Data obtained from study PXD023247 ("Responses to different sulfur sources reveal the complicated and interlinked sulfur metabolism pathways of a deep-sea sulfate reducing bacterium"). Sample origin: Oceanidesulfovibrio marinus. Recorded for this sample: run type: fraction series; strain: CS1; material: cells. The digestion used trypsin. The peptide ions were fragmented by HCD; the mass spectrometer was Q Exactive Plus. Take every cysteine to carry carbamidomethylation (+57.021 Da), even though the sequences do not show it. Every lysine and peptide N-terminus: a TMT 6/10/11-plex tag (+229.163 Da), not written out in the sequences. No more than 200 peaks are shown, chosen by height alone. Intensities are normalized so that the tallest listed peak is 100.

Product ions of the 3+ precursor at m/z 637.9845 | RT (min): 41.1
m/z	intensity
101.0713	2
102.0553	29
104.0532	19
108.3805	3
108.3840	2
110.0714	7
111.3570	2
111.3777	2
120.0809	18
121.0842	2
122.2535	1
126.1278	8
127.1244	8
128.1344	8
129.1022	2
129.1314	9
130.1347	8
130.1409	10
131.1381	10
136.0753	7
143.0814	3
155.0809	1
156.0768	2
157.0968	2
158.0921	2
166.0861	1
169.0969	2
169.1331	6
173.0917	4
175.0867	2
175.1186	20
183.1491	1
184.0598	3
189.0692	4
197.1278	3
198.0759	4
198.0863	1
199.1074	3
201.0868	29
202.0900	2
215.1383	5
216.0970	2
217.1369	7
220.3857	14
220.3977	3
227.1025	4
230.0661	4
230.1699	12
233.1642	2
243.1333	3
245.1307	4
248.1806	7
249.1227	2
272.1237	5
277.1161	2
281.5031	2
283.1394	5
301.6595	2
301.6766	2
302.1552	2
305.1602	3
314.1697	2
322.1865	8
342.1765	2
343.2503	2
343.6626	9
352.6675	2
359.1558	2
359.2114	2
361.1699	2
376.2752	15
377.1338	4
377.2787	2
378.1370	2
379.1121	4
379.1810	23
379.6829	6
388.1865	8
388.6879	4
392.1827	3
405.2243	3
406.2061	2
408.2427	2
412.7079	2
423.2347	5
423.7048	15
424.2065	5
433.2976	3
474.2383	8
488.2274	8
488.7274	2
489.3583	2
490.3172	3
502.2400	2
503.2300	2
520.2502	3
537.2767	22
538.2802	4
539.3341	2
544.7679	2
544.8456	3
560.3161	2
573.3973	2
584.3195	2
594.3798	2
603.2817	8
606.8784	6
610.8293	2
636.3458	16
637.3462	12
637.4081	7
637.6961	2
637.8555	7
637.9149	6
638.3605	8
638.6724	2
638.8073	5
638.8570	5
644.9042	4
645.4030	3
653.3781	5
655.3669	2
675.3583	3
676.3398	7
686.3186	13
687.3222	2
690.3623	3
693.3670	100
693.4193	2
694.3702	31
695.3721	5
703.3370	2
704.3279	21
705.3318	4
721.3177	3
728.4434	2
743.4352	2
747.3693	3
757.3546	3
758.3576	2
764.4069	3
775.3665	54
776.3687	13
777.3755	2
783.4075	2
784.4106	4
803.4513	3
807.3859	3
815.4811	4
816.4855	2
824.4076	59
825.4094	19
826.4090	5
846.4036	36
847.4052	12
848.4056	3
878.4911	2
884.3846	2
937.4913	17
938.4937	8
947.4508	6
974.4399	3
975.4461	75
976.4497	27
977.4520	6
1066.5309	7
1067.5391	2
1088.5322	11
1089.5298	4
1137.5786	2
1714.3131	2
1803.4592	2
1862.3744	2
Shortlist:
1. EDETAAELMGVNTFR [secure]
Formula: C78[13C]4H131N20[15N]O29S | Calculated monoisotopic mass: 1910.9247 Da | Precursor error: +3.7 ppm | Share of listed intensity explained: 72% | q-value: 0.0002 | Taxon: Oceanidesulfovibrio marinus | Precursor neutral mass: 1910.932 Da | Order not fixed by the main ion series: none
Ions assigned:
y6 693.3670
b7 975.4461
y7 824.4076
b5 775.3665
b6 846.4036
y6 isotope 694.3702
internal AE 201.0868
imm E 102.0553
b7 isotope 976.4497
y4 537.2767
b4 704.3279
y1 175.1186
imm M 104.0532
y7 isotope 825.4094
imm F 120.0809
y8 937.4913
y5 636.3458
b4-H2O 686.3186
b5 isotope 776.3687
b6 isotope 847.4052
cleaved tag 230.1699
y5 isotope 637.3462
b8 1088.5322
reporter ion 130.1409
reporter ion 131.1381
reporter ion 129.1314
reporter ion 127.1244
reporter ion 130.1347
reporter ion 126.1278
b2 474.2383
reporter ion 128.1344
b3 603.2817
y2 322.1865
y8 isotope 938.4937
y6-NH3 676.3398
internal LM-CO 217.1369
y9 1066.5309
b7 2nd isotope 977.4520
a7 947.4508
y6 2nd isotope 695.3721
y3 423.2347
y7 2nd isotope 826.4090
internal AAE 272.1237
internal EL-CO 215.1383
b4 isotope 705.3318
y4 isotope 538.2802
internal TA 173.0917
internal MG 189.0692
internal LM 245.1307
b8 isotope 1089.5298
y2-NH3 305.1602
a5 747.3693
y6-H2O 675.3583
y4-NH3 520.2502
b5-H2O 757.3546
b6 2nd isotope 848.4056
internal AA 143.0814
y7-NH3 807.3859
internal EL 243.1333
y3-H2O 405.2243
b4-H2O isotope 687.3222
internal TF 249.1227
y9 isotope 1067.5391
y1-NH3 158.0921
y7++ 412.7079
internal GV-CO 129.1022
b1 359.2114
internal NT 216.0970
internal GV 157.0968
b5 2nd isotope 777.3755
b5-H2O isotope 758.3576
internal AE isotope 202.0900
y3-NH3 406.2061
internal AEL 314.1697
y10 1137.5786
internal LMG 302.1552
imm F isotope 121.0842
internal TA-H2O 155.0809
internal NT-H2O 198.0863